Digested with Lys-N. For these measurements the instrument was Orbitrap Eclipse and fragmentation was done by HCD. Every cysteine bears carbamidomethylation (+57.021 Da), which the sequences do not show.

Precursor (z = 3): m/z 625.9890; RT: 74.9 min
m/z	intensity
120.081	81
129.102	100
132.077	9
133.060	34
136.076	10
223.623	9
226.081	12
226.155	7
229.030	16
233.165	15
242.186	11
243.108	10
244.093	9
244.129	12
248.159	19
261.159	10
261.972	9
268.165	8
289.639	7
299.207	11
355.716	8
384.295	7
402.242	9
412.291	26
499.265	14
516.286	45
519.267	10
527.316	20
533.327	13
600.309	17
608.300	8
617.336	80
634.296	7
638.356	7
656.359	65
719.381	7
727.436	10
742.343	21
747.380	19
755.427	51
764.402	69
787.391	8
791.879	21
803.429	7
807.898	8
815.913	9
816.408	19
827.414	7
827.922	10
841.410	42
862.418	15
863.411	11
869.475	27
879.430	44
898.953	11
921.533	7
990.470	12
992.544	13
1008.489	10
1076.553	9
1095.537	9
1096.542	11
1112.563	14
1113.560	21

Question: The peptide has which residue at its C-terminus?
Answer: Residue: asparagine (N).

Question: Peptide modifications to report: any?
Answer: Modifications to report: none.

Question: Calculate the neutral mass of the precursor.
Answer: 1874.945 Da = 3 × (m/z − 1.00728).

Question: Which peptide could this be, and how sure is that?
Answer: KGLIDEVNQDFTNRIN
Match confidence: 99%

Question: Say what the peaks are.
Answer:
mz,ion
120.08,imm(F)
617.34,y5
764.40,y6
656.36,b6
755.43,b7
516.29,y4
879.43,y7
133.06,y1
869.48,b8
412.29,b4
527.32,b5
747.38,y6-NH3
600.31,y5-NH3
499.27,b9++
1112.56,b10
990.47,y8-NH3
299.21,b3
1096.54,b10-NH3 M+1
727.44,a7
519.27,int FTNR
243.11,int NQ
402.24,y3
244.09,int QD
1095.54,b10-NH3
815.91,b14++
638.36,b6-H2O
384.30,a4

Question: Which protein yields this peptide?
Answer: Fibrinogen alpha chain (FGA, P02671), residues 71 to 86.

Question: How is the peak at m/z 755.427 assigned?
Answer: Peak m/z 755.427 -> b7: the first 7 residues (KGLIDEV), charge 1+.

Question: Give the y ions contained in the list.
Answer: y1, y3, y4, y5, y6 and y7.

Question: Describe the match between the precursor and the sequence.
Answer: The m/z calculates to 625.9902, so the error is -1.8 ppm.